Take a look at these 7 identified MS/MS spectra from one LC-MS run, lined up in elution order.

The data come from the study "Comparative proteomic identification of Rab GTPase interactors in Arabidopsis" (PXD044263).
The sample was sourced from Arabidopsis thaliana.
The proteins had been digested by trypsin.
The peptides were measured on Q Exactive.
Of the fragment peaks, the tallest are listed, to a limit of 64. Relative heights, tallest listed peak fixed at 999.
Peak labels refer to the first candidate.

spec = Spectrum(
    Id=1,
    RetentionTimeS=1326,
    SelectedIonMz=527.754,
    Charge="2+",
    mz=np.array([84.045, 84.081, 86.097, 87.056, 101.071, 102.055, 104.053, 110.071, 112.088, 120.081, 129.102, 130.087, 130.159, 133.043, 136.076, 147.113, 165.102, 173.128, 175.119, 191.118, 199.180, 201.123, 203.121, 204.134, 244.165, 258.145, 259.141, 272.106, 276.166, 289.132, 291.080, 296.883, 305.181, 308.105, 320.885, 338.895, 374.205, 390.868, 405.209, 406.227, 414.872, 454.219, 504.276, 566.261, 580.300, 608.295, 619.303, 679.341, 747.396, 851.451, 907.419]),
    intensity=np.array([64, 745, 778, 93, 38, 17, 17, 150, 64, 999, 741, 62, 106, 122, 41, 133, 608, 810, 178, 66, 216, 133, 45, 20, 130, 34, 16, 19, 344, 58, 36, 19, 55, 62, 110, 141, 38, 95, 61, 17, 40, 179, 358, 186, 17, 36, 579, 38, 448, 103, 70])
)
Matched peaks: E-H2O immonium 84.045; K-NH3 immonium 84.081; E immonium 102.055; R-NH3 immonium 112.088; F immonium 120.081; C(cam) immonium 133.043; y(1) 175.119; y(2)-NH3 259.141; y(2) 276.166; b(2) 308.105; y(6)²⁺ 374.205; y(3) 405.209; y(7)²⁺ 454.219; y(4) 504.276; y(5) 619.303; y(6) 747.396
Peptide candidates:
* FC(cam)KDVETR (prob. 0.99)
Formula: C44H71N13O15S
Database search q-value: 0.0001
Neutral mass: 1053.493 Da
Order taken from the database: none

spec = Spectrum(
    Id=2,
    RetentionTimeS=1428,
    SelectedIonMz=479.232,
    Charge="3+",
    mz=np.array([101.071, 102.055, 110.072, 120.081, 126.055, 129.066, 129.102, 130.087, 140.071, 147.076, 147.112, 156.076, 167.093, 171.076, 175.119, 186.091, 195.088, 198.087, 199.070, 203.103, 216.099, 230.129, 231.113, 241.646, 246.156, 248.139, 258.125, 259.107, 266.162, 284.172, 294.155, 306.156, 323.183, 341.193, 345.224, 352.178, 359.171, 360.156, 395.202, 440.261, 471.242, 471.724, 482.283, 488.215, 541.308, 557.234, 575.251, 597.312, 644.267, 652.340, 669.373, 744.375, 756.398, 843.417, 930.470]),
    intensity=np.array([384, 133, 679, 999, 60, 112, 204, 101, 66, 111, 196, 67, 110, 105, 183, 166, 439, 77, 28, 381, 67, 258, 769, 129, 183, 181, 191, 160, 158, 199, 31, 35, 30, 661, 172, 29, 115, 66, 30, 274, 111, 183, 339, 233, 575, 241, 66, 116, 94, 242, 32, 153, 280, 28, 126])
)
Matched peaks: a(1) 101.071; E immonium 102.055; H immonium 110.072; F immonium 120.081; y(1)-H2O 129.102; y(1)-NH3 130.087; y(1) 147.112; int. GH-CO 167.093; int. GH 195.088; int. SQ-H2O 198.087; int. SQ 216.099; a(2) 248.139; b(2)-H2O 258.125; b(2)-NH3 259.107; y(2)-H2O 266.162; y(2) 284.172; int. VGH 294.155; y(3)-H2O 323.183; y(3) 341.193; b(3)-H2O 359.171; b(3)-NH3 360.156; int. TVGH 395.202; y(4) 440.261; b(4)-H2O 488.215; y(5) 541.308; b(5)-H2O 575.251; y(6)-NH3 652.340; y(6) 669.373; y(7) 756.398; y(9) 930.470
Peptide candidates:
* QFTESSSQTVGHK (prob. 0.99)
Formula: C60H94N18O23
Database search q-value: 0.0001
Neutral mass: 1434.674 Da
Order taken from the database: Q1-E4

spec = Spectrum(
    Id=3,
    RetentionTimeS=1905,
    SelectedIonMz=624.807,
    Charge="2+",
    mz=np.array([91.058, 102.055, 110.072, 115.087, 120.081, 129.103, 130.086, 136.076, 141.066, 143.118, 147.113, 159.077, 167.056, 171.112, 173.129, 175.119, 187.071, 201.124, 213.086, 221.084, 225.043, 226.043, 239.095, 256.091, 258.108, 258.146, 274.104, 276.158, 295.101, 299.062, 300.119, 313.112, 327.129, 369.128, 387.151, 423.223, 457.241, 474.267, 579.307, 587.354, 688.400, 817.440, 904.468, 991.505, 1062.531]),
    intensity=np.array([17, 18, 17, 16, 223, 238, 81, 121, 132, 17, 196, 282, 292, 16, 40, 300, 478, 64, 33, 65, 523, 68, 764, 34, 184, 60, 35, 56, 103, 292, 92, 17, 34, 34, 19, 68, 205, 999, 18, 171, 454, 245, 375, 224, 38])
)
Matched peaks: E immonium 102.055; a(2) 159.077; y(1) 175.119; b(2) 187.071; int. DAS-H2O 256.091; b(3) 258.108; int. DAS 274.104; b(4)-H2O 327.129; y(4)-NH3 457.241; y(4) 474.267; y(5) 587.354; y(6) 688.400; y(7) 817.440; y(8) 904.468; y(9) 991.505; y(10) 1062.531
Peptide candidates:
* ADASSETIPTTR (prob. 0.99)
Formula: C50H85N15O22
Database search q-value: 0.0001
Neutral mass: 1247.599 Da
Order taken from the database: A1-D2, P9-T11

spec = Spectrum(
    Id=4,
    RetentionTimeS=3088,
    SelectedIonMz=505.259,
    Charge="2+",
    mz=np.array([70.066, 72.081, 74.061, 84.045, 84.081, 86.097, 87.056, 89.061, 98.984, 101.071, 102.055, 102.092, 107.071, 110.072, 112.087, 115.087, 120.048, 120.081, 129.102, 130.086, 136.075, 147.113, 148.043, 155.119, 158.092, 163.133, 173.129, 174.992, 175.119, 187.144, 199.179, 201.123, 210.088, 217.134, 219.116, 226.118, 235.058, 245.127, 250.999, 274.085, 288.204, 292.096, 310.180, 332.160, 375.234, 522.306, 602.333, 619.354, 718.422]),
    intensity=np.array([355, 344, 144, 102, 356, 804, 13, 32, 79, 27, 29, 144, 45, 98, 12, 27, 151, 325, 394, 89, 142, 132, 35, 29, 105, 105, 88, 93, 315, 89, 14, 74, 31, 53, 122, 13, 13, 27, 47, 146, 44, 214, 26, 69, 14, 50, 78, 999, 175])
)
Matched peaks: P immonium 70.066; V immonium 72.081; L/I immonium 86.097; R-NH3 immonium 112.087; F immonium 120.081; y(1)-NH3 158.092; int. SL-CO 173.129; y(1) 175.119; int. SL 201.123; int. PF-CO 217.134; int. PF 245.127; b(3)-H2O 274.085; y(2) 288.204; b(3) 292.096; y(5)²⁺ 310.180; int. PFS 332.160; y(3) 375.234; y(4) 522.306; y(5)-NH3 602.333; y(5) 619.354; y(6) 718.422
Peptide candidates:
* GSM(ox)VPFSLR (prob. 0.99)
Formula: C44H72N12O13S
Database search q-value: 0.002
Neutral mass: 1008.503 Da
Order taken from the database: G1-M3

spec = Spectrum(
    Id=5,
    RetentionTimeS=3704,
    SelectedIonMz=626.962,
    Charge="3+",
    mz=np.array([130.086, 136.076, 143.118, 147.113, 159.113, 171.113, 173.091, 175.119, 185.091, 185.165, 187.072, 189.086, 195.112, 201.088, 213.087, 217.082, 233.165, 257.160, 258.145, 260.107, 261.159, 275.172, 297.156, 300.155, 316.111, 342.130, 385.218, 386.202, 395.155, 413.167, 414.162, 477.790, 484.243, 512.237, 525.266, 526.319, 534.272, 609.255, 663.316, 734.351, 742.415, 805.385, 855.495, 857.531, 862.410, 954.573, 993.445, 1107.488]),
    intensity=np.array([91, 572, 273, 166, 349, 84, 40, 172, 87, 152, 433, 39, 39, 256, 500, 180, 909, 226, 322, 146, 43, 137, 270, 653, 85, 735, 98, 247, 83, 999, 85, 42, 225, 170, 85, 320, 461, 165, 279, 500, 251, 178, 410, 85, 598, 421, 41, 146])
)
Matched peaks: y(1)-NH3 130.086; y(1) 147.113; a(2) 233.165; y(2)-H2O 257.160; y(2)-NH3 258.145; int. MGA 260.107; b(2) 261.159; y(2) 275.172; int. EAV 300.155; int. PDE 342.130; y(3)-H2O 385.218; y(3)-NH3 386.202; int. PDEA 413.167; int. PDEAV 512.237; y(4) 534.272; y(5) 663.316; y(6) 734.351; y(7) 805.385; y(8) 862.410; y(9) 993.445; y(10) 1107.488
Peptide candidates:
* FIPDEAVNMGAAEMQQK (prob. 0.99)
Formula: C80H127N21O27S2
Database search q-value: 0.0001
Protein match: Sugar transport protein 4 (STP4, Q39228)
Protein positions: 496-512
Neutral mass: 1877.864 Da
Order taken from the database: F1-I2, P3-V7, M14-Q15

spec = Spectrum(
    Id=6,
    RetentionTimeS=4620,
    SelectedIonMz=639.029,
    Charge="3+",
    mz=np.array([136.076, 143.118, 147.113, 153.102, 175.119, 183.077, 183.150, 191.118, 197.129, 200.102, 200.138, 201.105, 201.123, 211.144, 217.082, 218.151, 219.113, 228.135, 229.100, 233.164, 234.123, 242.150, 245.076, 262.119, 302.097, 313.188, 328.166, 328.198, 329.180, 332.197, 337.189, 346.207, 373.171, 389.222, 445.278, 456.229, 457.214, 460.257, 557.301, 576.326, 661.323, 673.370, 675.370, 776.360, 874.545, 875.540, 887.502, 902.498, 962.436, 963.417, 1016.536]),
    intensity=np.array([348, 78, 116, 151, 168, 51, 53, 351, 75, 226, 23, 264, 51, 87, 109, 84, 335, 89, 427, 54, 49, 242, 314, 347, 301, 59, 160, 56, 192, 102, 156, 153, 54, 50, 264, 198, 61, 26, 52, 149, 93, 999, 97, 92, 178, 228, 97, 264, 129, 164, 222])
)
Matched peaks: y(1) 147.113; int. LP-CO 183.150; a(2) 191.118; int. QA 200.102; y(2)-H2O 200.138; b(2)-H2O 201.105; y(2)-NH3 201.123; int. LP 211.144; int. DE-CO 217.082; y(2) 218.151; b(2) 219.113; int. VQ 228.135; int. PM 229.100; int. IQ 242.150; int. DE 245.076; int. QLA 313.188; y(3)-H2O 328.198; y(3)-NH3 329.180; b(3) 332.197; y(6)²⁺ 337.189; y(3) 346.207; int. KDE 373.171; int. FIQ 389.222; y(4) 445.278; int. PMVQ 456.229; b(4) 460.257; y(5) 576.326; y(6) 673.370; b(8) 887.502; b(9) 1016.536
Peptide candidates:
* AFIQLAKDELLPMVQAK (prob. 0.99)
Formula: C88H147N21O24S
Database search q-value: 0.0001
Neutral mass: 1914.065 Da
Order taken from the database: A1-F2, L5-D8

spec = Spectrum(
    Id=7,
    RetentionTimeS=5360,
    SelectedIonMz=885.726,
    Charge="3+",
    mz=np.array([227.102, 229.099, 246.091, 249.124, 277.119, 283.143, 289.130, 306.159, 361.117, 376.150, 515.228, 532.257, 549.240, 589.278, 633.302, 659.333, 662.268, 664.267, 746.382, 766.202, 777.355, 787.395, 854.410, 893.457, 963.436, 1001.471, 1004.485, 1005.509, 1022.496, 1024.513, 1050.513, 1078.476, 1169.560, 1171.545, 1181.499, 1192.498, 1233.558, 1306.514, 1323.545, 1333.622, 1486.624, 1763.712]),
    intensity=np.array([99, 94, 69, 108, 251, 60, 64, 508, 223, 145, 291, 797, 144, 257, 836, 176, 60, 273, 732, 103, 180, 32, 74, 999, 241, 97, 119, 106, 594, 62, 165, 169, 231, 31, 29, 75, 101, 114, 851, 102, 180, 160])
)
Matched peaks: int. PE 227.102; b(2) 246.091; int. FE-CO 249.124; int. FE 277.119; y(2)-NH3 289.130; y(2) 306.159; b(3) 361.117; y(4)-NH3 515.228; y(4) 532.257; int. DRNY 549.240; y(5) 633.302; b(10)²⁺ 662.268; y(6) 746.382; y(7) 893.457; y(8)-H2O 1004.485; y(8) 1022.496; y(9) 1169.560; b(10)-NH3 1306.514; b(10) 1323.545; b(11) 1486.624
Peptide candidates:
* MNDWIDRNYDYFEFLTPEMR (prob. 0.99)
Formula: C120H167N29O36S2
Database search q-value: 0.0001
Neutral mass: 2654.156 Da
Order taken from the database: M1-N2, W4-D10, P17-E18, M19-R20